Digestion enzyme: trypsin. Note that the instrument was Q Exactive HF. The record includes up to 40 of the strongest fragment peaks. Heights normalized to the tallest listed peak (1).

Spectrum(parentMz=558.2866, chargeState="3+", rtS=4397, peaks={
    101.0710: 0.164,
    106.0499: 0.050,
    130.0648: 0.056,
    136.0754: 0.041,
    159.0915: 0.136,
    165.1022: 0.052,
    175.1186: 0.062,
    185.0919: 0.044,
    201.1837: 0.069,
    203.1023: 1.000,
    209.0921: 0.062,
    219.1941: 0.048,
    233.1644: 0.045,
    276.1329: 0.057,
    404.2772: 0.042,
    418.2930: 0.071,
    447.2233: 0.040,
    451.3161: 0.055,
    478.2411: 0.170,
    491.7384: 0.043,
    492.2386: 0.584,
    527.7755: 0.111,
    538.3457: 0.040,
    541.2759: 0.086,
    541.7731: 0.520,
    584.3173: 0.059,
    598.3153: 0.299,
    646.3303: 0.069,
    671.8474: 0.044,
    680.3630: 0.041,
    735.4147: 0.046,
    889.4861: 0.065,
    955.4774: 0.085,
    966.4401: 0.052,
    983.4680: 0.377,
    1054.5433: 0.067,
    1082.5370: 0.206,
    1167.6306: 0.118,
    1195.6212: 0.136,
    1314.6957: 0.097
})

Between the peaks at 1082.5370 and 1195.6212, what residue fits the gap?
The gap comes to 113.0842. The residue that fits is leucine or isoleucine (L/I), residue mass 113.0841.

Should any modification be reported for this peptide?
Yes, the peptide carries an iTRAQ 8-plex tag on the N-terminus and methylthio (MMTS) blocking on C3.

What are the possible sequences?
(itraq8)-FRC(mmts)PEVLFQPS - 0.99

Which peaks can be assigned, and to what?
mz,ion
106.0499,y1 +S
203.1023,y2 +P
983.4680,b5
492.2386,b5++
1082.5370,b6 +V
541.7731,b6++
1195.6212,b7 +L
598.3153,b7++
671.8474,b8++ +F
185.0919,y2-H2O
966.4401,b5-NH3
955.4774,a5
1054.5433,a6
1167.6306,a7
276.1329,internal FQ
101.0710,Imm-Q